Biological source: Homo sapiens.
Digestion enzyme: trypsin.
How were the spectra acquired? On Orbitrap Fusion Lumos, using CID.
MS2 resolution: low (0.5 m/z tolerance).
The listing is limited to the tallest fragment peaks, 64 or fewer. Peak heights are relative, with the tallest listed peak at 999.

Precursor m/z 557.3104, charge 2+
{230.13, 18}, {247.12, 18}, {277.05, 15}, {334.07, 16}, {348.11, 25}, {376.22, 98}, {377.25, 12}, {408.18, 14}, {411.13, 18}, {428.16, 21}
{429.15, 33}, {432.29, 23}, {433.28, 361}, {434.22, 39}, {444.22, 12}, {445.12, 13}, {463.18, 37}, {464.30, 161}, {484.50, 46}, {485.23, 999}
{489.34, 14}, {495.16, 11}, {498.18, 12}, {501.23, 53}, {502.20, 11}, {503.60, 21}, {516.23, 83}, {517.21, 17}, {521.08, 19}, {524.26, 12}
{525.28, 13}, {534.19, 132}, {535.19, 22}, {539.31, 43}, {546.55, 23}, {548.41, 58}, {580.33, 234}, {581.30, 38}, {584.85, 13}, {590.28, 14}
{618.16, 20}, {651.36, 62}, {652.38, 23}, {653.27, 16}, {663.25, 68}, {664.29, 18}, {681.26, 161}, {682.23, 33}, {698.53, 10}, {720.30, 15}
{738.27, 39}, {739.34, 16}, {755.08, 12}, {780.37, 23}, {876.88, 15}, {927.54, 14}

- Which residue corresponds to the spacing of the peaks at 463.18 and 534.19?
  Delta = 71.01; match: alanine (A) (residue mass 71.04).

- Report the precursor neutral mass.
  Multiplying (m/z − 1.00728) by 2 gives a neutral mass of 1112.606 Da.

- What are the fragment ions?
  y1 376.22
y1 iso1 377.25
y2 433.28
y2 iso1 434.22
b4 463.18
y6^2+ 464.30
b5-H2O 516.23
b5-H2O iso1 517.21
b5 534.19
b5 iso1 535.19
prec-H2O^2+ 548.41
y3 580.33
y3 iso1 581.30
y4 651.36
y4 iso1 652.38
b6-H2O 663.25
b6-H2O iso1 664.29
b6 681.26
b6 iso1 682.23
b7 738.27
b7 iso1 739.34
y5 780.37

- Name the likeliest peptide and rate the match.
  SVFEAFGK[TMT6plex]
Certainty: 99%

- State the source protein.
  Poly(U)-binding-splicing factor PUF60 (PUF60, Q9UHX1), residues 244 to 251.

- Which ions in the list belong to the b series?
  b4, b5, b6 and b7.

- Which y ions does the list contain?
  y1, y2, y3, y4, y5 and y6.